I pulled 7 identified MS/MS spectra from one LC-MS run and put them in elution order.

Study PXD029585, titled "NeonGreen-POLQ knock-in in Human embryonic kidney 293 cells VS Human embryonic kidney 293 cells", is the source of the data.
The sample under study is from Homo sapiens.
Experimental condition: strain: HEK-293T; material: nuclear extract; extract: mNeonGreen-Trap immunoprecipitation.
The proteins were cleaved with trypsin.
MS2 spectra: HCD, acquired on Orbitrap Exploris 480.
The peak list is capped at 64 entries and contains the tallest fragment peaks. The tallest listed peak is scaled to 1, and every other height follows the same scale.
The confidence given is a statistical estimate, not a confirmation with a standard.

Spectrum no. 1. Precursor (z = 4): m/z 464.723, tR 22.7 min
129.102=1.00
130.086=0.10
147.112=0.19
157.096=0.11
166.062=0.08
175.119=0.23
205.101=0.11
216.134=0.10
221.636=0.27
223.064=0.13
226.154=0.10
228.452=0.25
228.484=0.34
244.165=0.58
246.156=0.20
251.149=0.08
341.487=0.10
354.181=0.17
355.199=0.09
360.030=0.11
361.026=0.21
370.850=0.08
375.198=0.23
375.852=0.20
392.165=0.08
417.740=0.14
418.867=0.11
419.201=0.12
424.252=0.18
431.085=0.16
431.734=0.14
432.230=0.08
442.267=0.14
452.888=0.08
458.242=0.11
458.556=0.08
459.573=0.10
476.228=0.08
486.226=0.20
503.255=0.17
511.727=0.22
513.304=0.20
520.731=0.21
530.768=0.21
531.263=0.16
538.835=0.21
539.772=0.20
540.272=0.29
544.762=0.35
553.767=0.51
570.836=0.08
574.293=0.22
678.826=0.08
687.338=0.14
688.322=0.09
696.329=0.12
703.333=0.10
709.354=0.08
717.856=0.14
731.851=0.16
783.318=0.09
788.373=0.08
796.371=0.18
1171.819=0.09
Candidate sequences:
1. HRDMNEKELEAQEAR | secure, 99%
Share of listed intensity explained: 18%
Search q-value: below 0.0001
Taxon: Homo sapiens
Neutral mass: 1854.863 Da
Assignments:
129.102=1.00 "unassigned"
130.086=0.10 "unassigned"
147.112=0.19 "unassigned"
157.096=0.11 "unassigned"
166.062=0.08 "unassigned"
175.119=0.23 "y1"
205.101=0.11 "b3^2"
216.134=0.10 "unassigned"
221.636=0.27 "unassigned"
223.064=0.13 "unassigned"
226.154=0.10 "unassigned"
228.452=0.25 "unassigned"
228.484=0.34 "unassigned"
244.165=0.58 "unassigned"
246.156=0.20 "y2"
251.149=0.08 "unassigned"
341.487=0.10 "unassigned"
354.181=0.17 "unassigned"
355.199=0.09 "unassigned"
360.030=0.11 "unassigned"
361.026=0.21 "unassigned"
370.850=0.08 "unassigned"
375.198=0.23 "y3"
375.852=0.20 "unassigned"
392.165=0.08 "b6^2"
417.740=0.14 "unassigned"
418.867=0.11 "unassigned"
419.201=0.12 "unassigned"
424.252=0.18 "unassigned"
431.085=0.16 "unassigned"
431.734=0.14 "unassigned"
432.230=0.08 "unassigned"
442.267=0.14 "unassigned"
452.888=0.08 "unassigned"
458.242=0.11 "unassigned"
458.556=0.08 "unassigned"
459.573=0.10 "unassigned"
476.228=0.08 "unassigned"
486.226=0.20 "y4-NH3"
503.255=0.17 "y4"
511.727=0.22 "b8-H2O^2"
513.304=0.20 "unassigned"
520.731=0.21 "b8^2"
530.768=0.21 "unassigned"
531.263=0.16 "unassigned"
538.835=0.21 "unassigned"
539.772=0.20 "unassigned"
540.272=0.29 "unassigned"
544.762=0.35 "unassigned"
553.767=0.51 "unassigned"
570.836=0.08 "unassigned"
574.293=0.22 "y5"
678.826=0.08 "unassigned"
687.338=0.14 "unassigned"
688.322=0.09 "unassigned"
696.329=0.12 "unassigned"
703.333=0.10 "y6"
709.354=0.08 "unassigned"
717.856=0.14 "unassigned"
731.851=0.16 "unassigned"
783.318=0.09 "b6"
788.373=0.08 "unassigned"
796.371=0.18 "unassigned"
1171.819=0.09 "unassigned"

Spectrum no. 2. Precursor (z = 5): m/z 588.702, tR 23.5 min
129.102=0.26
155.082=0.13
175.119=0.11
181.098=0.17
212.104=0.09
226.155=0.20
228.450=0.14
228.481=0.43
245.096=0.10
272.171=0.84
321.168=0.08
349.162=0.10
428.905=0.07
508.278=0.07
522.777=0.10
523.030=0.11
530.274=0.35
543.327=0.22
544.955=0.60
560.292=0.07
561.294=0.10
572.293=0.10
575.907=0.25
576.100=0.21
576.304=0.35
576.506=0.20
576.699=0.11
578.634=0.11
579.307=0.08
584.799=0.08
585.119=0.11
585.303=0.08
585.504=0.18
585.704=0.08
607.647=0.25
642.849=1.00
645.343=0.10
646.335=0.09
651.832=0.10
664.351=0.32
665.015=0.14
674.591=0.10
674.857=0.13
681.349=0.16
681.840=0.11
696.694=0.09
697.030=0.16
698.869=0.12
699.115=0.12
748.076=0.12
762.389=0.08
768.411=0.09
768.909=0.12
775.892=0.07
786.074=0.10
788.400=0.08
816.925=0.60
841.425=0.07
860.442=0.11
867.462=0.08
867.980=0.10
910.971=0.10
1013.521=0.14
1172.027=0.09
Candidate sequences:
1. M(ox)PGGPKPGGGPGLSTPGGHPKPPHRGGGEPR | probable, 90%
Share of listed intensity explained: 60%
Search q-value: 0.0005
Taxon: Homo sapiens
Neutral mass: 2938.474 Da
Assignments:
129.102=0.26 "unassigned"
155.082=0.13 "internal-PG"
175.119=0.11 "y1"
181.098=0.17 "b2-CH4SO"
212.104=0.09 "internal-PGG"
226.155=0.20 "internal-PK"
228.450=0.14 "unassigned"
228.481=0.43 "unassigned"
245.096=0.10 "b2"
272.171=0.84 "y2"
321.168=0.08 "unassigned"
349.162=0.10 "internal-PGGH"
428.905=0.07 "y12^3"
508.278=0.07 "unassigned"
522.777=0.10 "unassigned"
523.030=0.11 "unassigned"
530.274=0.35 "y10^2"
543.327=0.22 "unassigned"
544.955=0.60 "y16^3"
560.292=0.07 "b13^2"
561.294=0.10 "unassigned"
572.293=0.10 "unassigned"
575.907=0.25 "precursor-CH4SO^5"
576.100=0.21 "unassigned"
576.304=0.35 "unassigned"
576.506=0.20 "unassigned"
576.699=0.11 "unassigned"
578.634=0.11 "y17^3"
579.307=0.08 "unassigned"
584.799=0.08 "unassigned"
585.119=0.11 "unassigned"
585.303=0.08 "precursor-NH3^5"
585.504=0.18 "precursor-NH3^5+i"
585.704=0.08 "precursor-NH3^5+2i"
607.647=0.25 "y18^3"
642.849=1.00 "y12^2"
645.343=0.10 "y19^3"
646.335=0.09 "unassigned"
651.832=0.10 "unassigned"
664.351=0.32 "y20^3"
665.015=0.14 "unassigned"
674.591=0.10 "unassigned"
674.857=0.13 "unassigned"
681.349=0.16 "b7"
681.840=0.11 "unassigned"
696.694=0.09 "y21^3"
697.030=0.16 "y21^3+i"
698.869=0.12 "unassigned"
699.115=0.12 "unassigned"
748.076=0.12 "unassigned"
762.389=0.08 "unassigned"
768.411=0.09 "y15^2"
768.909=0.12 "y15^2+i"
775.892=0.07 "unassigned"
786.074=0.10 "y25^3"
788.400=0.08 "unassigned"
816.925=0.60 "y16^2"
841.425=0.07 "unassigned"
860.442=0.11 "unassigned"
867.462=0.08 "y17^2"
867.980=0.10 "unassigned"
910.971=0.10 "y18^2"
1013.521=0.14 "unassigned"
1172.027=0.09 "unassigned"

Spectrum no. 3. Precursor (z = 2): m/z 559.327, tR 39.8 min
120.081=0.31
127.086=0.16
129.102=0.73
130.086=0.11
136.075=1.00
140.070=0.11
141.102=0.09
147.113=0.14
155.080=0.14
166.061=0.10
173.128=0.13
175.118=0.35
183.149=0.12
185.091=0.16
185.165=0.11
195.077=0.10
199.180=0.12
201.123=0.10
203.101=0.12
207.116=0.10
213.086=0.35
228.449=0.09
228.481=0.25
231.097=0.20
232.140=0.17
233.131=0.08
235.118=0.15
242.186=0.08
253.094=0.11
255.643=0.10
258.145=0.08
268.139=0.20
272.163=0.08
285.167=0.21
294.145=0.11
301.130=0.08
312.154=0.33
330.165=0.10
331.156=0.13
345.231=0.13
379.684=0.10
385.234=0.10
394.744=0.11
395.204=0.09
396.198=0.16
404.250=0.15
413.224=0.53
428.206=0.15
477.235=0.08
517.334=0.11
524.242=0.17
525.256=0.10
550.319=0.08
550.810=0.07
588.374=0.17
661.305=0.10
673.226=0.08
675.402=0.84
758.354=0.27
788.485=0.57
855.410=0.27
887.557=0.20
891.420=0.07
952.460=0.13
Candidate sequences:
1. ETVLSALKEK | secure, 99%
Share of listed intensity explained: 38%
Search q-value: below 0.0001
Neutral mass: 1116.639 Da
Assignments:
120.081=0.31 "unassigned"
127.086=0.16 "unassigned"
129.102=0.73 "y1-H2O"
130.086=0.11 "y1-NH3"
136.075=1.00 "unassigned"
140.070=0.11 "unassigned"
141.102=0.09 "unassigned"
147.113=0.14 "y1"
155.080=0.14 "unassigned"
166.061=0.10 "unassigned"
173.128=0.13 "unassigned"
175.118=0.35 "unassigned"
183.149=0.12 "unassigned"
185.091=0.16 "unassigned"
185.165=0.11 "unassigned"
195.077=0.10 "unassigned"
199.180=0.12 "unassigned"
201.123=0.10 "unassigned"
203.101=0.12 "a2"
207.116=0.10 "unassigned"
213.086=0.35 "b2-H2O"
228.449=0.09 "unassigned"
228.481=0.25 "unassigned"
231.097=0.20 "b2"
232.140=0.17 "unassigned"
233.131=0.08 "unassigned"
235.118=0.15 "unassigned"
242.186=0.08 "unassigned"
253.094=0.11 "unassigned"
255.643=0.10 "unassigned"
258.145=0.08 "y2-H2O"
268.139=0.20 "unassigned"
272.163=0.08 "internal-LSA"
285.167=0.21 "unassigned"
294.145=0.11 "unassigned"
301.130=0.08 "unassigned"
312.154=0.33 "b3-H2O"
330.165=0.10 "b3"
331.156=0.13 "unassigned"
345.231=0.13 "unassigned"
379.684=0.10 "unassigned"
385.234=0.10 "unassigned"
394.744=0.11 "y7^2"
395.204=0.09 "unassigned"
396.198=0.16 "unassigned"
404.250=0.15 "y3"
413.224=0.53 "unassigned"
428.206=0.15 "unassigned"
477.235=0.08 "unassigned"
517.334=0.11 "y4"
524.242=0.17 "unassigned"
525.256=0.10 "unassigned"
550.319=0.08 "precursor-H2O^2"
550.810=0.07 "precursor-NH3^2"
588.374=0.17 "y5"
661.305=0.10 "unassigned"
673.226=0.08 "unassigned"
675.402=0.84 "y6"
758.354=0.27 "unassigned"
788.485=0.57 "y7"
855.410=0.27 "unassigned"
887.557=0.20 "y8"
891.420=0.07 "unassigned"
952.460=0.13 "unassigned"

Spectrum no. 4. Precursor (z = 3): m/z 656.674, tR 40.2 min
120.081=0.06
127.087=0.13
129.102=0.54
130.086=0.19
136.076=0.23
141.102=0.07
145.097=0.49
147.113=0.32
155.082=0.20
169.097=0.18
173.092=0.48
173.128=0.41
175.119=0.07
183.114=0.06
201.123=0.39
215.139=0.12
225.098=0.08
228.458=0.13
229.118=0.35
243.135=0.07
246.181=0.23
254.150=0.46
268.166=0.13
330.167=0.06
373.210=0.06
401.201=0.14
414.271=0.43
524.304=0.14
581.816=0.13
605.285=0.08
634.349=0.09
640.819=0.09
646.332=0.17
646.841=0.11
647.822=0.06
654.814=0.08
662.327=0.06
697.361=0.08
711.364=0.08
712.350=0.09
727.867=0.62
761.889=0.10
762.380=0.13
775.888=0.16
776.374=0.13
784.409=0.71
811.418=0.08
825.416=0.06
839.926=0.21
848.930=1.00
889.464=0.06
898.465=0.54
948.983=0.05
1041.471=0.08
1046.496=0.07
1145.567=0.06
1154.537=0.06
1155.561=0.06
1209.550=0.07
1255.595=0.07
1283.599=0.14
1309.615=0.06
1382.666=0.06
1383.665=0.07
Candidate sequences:
1. ATVELYEDRKEGYPAVK | secure, 99%
Share of listed intensity explained: 79%
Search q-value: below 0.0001
Taxon: Homo sapiens
Neutral mass: 1967.000 Da
Assignments:
120.081=0.06 "unassigned"
127.087=0.13 "unassigned"
129.102=0.54 "y1-H2O"
130.086=0.19 "y1-NH3"
136.076=0.23 "imm. Y"
141.102=0.07 "internal-PA-CO"
145.097=0.49 "a2"
147.113=0.32 "y1"
155.082=0.20 "b2-H2O"
169.097=0.18 "internal-PA"
173.092=0.48 "b2"
173.128=0.41 "internal-TV-CO"
175.119=0.07 "unassigned"
183.114=0.06 "internal-TV-H2O"
201.123=0.39 "internal-TV"
215.139=0.12 "internal-EL-CO"
225.098=0.08 "unassigned"
228.458=0.13 "unassigned"
229.118=0.35 "internal-VE"
243.135=0.07 "internal-EL"
246.181=0.23 "y2"
254.150=0.46 "b3-H2O"
268.166=0.13 "internal-PAV"
330.167=0.06 "internal-TVE"
373.210=0.06 "a4"
401.201=0.14 "b4"
414.271=0.43 "y4"
524.304=0.14 "y9^2"
581.816=0.13 "y10^2"
605.285=0.08 "unassigned"
634.349=0.09 "y6"
640.819=0.09 "unassigned"
646.332=0.17 "y11^2"
646.841=0.11 "unassigned"
647.822=0.06 "unassigned"
654.814=0.08 "unassigned"
662.327=0.06 "unassigned"
697.361=0.08 "unassigned"
711.364=0.08 "unassigned"
712.350=0.09 "unassigned"
727.867=0.62 "y12^2"
761.889=0.10 "unassigned"
762.380=0.13 "unassigned"
775.888=0.16 "y13-NH3^2"
776.374=0.13 "unassigned"
784.409=0.71 "y13^2"
811.418=0.08 "unassigned"
825.416=0.06 "unassigned"
839.926=0.21 "y14-H2O^2"
848.930=1.00 "y14^2"
889.464=0.06 "y15-H2O^2"
898.465=0.54 "y15^2"
948.983=0.05 "y16^2"
1041.471=0.08 "unassigned"
1046.496=0.07 "unassigned"
1145.567=0.06 "unassigned"
1154.537=0.06 "unassigned"
1155.561=0.06 "unassigned"
1209.550=0.07 "unassigned"
1255.595=0.07 "unassigned"
1283.599=0.14 "unassigned"
1309.615=0.06 "unassigned"
1382.666=0.06 "unassigned"
1383.665=0.07 "unassigned"

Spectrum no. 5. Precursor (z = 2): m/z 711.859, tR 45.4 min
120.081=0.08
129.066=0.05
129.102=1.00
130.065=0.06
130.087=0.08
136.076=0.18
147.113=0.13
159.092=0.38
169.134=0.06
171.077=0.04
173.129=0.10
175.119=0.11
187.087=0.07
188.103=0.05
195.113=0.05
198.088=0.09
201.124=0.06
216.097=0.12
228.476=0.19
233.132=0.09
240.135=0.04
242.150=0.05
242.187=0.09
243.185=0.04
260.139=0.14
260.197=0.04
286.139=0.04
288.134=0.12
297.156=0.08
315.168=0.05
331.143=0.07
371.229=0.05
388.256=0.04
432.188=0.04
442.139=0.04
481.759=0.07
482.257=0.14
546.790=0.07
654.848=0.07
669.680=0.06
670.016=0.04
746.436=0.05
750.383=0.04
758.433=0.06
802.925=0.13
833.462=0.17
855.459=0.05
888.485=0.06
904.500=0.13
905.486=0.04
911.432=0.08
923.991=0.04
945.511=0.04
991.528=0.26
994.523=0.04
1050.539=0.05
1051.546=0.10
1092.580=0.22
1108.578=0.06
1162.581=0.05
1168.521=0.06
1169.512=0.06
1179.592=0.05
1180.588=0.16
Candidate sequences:
1. SGWTSASSWAVRK | secure, 99%
Share of listed intensity explained: 41%
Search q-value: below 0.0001
Taxon: Homo sapiens
Neutral mass: 1421.703 Da
Assignments:
120.081=0.08 "unassigned"
129.066=0.05 "unassigned"
129.102=1.00 "y1-H2O"
130.065=0.06 "unassigned"
130.087=0.08 "y1-NH3"
136.076=0.18 "unassigned"
147.113=0.13 "y1"
159.092=0.38 "imm. W"
169.134=0.06 "unassigned"
171.077=0.04 "unassigned"
173.129=0.10 "unassigned"
175.119=0.11 "unassigned"
187.087=0.07 "unassigned"
188.103=0.05 "unassigned"
195.113=0.05 "unassigned"
198.088=0.09 "unassigned"
201.124=0.06 "unassigned"
216.097=0.12 "unassigned"
228.476=0.19 "unassigned"
233.132=0.09 "unassigned"
240.135=0.04 "unassigned"
242.150=0.05 "unassigned"
242.187=0.09 "unassigned"
243.185=0.04 "unassigned"
260.139=0.14 "unassigned"
260.197=0.04 "unassigned"
286.139=0.04 "unassigned"
288.134=0.12 "unassigned"
297.156=0.08 "unassigned"
315.168=0.05 "unassigned"
331.143=0.07 "b3"
371.229=0.05 "unassigned"
388.256=0.04 "unassigned"
432.188=0.04 "b4"
442.139=0.04 "unassigned"
481.759=0.07 "unassigned"
482.257=0.14 "unassigned"
546.790=0.07 "y10^2"
654.848=0.07 "unassigned"
669.680=0.06 "unassigned"
670.016=0.04 "unassigned"
746.436=0.05 "y6"
750.383=0.04 "unassigned"
758.433=0.06 "unassigned"
802.925=0.13 "unassigned"
833.462=0.17 "y7"
855.459=0.05 "unassigned"
888.485=0.06 "unassigned"
904.500=0.13 "y8"
905.486=0.04 "unassigned"
911.432=0.08 "unassigned"
923.991=0.04 "unassigned"
945.511=0.04 "unassigned"
991.528=0.26 "y9"
994.523=0.04 "unassigned"
1050.539=0.05 "unassigned"
1051.546=0.10 "unassigned"
1092.580=0.22 "y10"
1108.578=0.06 "unassigned"
1162.581=0.05 "unassigned"
1168.521=0.06 "unassigned"
1169.512=0.06 "unassigned"
1179.592=0.05 "unassigned"
1180.588=0.16 "unassigned"

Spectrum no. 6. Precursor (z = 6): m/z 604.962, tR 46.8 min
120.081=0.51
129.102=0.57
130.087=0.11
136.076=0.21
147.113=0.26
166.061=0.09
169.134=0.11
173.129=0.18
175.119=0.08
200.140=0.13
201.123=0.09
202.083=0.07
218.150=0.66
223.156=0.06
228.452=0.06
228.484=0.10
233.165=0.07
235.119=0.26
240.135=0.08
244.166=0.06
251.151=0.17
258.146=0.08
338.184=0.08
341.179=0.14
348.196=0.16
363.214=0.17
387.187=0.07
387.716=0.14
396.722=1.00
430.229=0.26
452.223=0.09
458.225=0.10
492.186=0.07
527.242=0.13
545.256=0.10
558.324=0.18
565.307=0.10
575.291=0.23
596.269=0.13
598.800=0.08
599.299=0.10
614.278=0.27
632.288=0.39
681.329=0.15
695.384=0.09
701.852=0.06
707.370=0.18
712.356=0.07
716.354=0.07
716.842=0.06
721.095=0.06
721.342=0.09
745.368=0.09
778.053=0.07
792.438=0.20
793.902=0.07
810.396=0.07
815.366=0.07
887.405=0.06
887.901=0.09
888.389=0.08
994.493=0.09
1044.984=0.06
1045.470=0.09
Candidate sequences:
1. KEEASSLNSLHLFSSSSNSHNNFISDPHKPDAK | probable, 90%
Share of listed intensity explained: 74%
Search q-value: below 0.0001
Taxon: Homo sapiens
Neutral mass: 3623.728 Da
Assignments:
120.081=0.51 "imm. F"
129.102=0.57 "y1-H2O"
130.087=0.11 "y1-NH3"
136.076=0.21 "unassigned"
147.113=0.26 "y1"
166.061=0.09 "unassigned"
169.134=0.11 "unassigned"
173.129=0.18 "unassigned"
175.119=0.08 "unassigned"
200.140=0.13 "y2-H2O"
201.123=0.09 "y2-NH3"
202.083=0.07 "internal-NS"
218.150=0.66 "y2"
223.156=0.06 "internal-LH-CO"
228.452=0.06 "unassigned"
228.484=0.10 "unassigned"
233.165=0.07 "unassigned"
235.119=0.26 "internal-PH"
240.135=0.08 "b2-H2O"
244.166=0.06 "unassigned"
251.151=0.17 "internal-LH"
258.146=0.08 "b2"
338.184=0.08 "internal-SLH"
341.179=0.14 "internal-KPD"
348.196=0.16 "y6^2"
363.214=0.17 "internal-PHK"
387.187=0.07 "b3"
387.716=0.14 "y7-H2O^2"
396.722=1.00 "y7^2"
430.229=0.26 "y4"
452.223=0.09 "internal-NSLH"
458.225=0.10 "b4"
492.186=0.07 "unassigned"
527.242=0.13 "b5-H2O"
545.256=0.10 "b5"
558.324=0.18 "y5"
565.307=0.10 "unassigned"
575.291=0.23 "internal-PHKPD"
596.269=0.13 "unassigned"
598.800=0.08 "b11^2"
599.299=0.10 "b11^2+i"
614.278=0.27 "b6-H2O"
632.288=0.39 "b6"
681.329=0.15 "unassigned"
695.384=0.09 "y6"
701.852=0.06 "unassigned"
707.370=0.18 "unassigned"
712.356=0.07 "unassigned"
716.354=0.07 "unassigned"
716.842=0.06 "unassigned"
721.095=0.06 "unassigned"
721.342=0.09 "unassigned"
745.368=0.09 "b7"
778.053=0.07 "unassigned"
792.438=0.20 "y7"
793.902=0.07 "unassigned"
810.396=0.07 "y14^2"
815.366=0.07 "unassigned"
887.405=0.06 "unassigned"
887.901=0.09 "unassigned"
888.389=0.08 "unassigned"
994.493=0.09 "y9"
1044.984=0.06 "unassigned"
1045.470=0.09 "unassigned"

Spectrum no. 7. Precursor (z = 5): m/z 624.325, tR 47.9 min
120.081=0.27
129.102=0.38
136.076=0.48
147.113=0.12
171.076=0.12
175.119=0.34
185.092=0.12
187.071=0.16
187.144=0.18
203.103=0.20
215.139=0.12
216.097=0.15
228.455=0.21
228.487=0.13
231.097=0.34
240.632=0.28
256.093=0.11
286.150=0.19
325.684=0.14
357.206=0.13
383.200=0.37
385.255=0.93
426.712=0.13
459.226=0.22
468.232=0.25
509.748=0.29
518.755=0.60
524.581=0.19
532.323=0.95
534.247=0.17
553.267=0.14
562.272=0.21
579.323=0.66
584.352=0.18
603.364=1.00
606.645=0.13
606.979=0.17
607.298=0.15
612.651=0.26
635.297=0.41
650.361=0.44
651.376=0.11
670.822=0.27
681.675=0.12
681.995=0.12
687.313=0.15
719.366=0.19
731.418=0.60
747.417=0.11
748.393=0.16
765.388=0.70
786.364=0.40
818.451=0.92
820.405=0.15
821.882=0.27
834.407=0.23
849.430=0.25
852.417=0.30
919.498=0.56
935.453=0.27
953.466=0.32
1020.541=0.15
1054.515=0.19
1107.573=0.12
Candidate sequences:
1. MAFKEPKPMSKEPKPDSNLLTITSGQDK | probable, 90%
Share of listed intensity explained: 15%
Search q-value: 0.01
Taxon: Homo sapiens
Neutral mass: 3116.589 Da
Assignments:
120.081=0.27 "imm. F"
129.102=0.38 "y1-H2O"
136.076=0.48 "unassigned"
147.113=0.12 "y1"
171.076=0.12 "unassigned"
175.119=0.34 "unassigned"
185.092=0.12 "unassigned"
187.071=0.16 "unassigned"
187.144=0.18 "unassigned"
203.103=0.20 "unassigned"
215.139=0.12 "unassigned"
216.097=0.15 "unassigned"
228.455=0.21 "unassigned"
228.487=0.13 "unassigned"
231.097=0.34 "unassigned"
240.632=0.28 "unassigned"
256.093=0.11 "unassigned"
286.150=0.19 "unassigned"
325.684=0.14 "unassigned"
357.206=0.13 "unassigned"
383.200=0.37 "b10^3"
385.255=0.93 "unassigned"
426.712=0.13 "unassigned"
459.226=0.22 "unassigned"
468.232=0.25 "unassigned"
509.748=0.29 "unassigned"
518.755=0.60 "unassigned"
524.581=0.19 "unassigned"
532.323=0.95 "unassigned"
534.247=0.17 "y5"
553.267=0.14 "unassigned"
562.272=0.21 "unassigned"
579.323=0.66 "unassigned"
584.352=0.18 "unassigned"
603.364=1.00 "unassigned"
606.645=0.13 "unassigned"
606.979=0.17 "unassigned"
607.298=0.15 "b5"
612.651=0.26 "unassigned"
635.297=0.41 "y6"
650.361=0.44 "unassigned"
651.376=0.11 "unassigned"
670.822=0.27 "unassigned"
681.675=0.12 "b18^3"
681.995=0.12 "unassigned"
687.313=0.15 "b6-NH3"
719.366=0.19 "b19^3"
731.418=0.60 "unassigned"
747.417=0.11 "unassigned"
748.393=0.16 "y7"
765.388=0.70 "unassigned"
786.364=0.40 "unassigned"
818.451=0.92 "unassigned"
820.405=0.15 "unassigned"
821.882=0.27 "unassigned"
834.407=0.23 "unassigned"
849.430=0.25 "y8"
852.417=0.30 "unassigned"
919.498=0.56 "unassigned"
935.453=0.27 "unassigned"
953.466=0.32 "unassigned"
1020.541=0.15 "y19-H2O^2"
1054.515=0.19 "unassigned"
1107.573=0.12 "unassigned"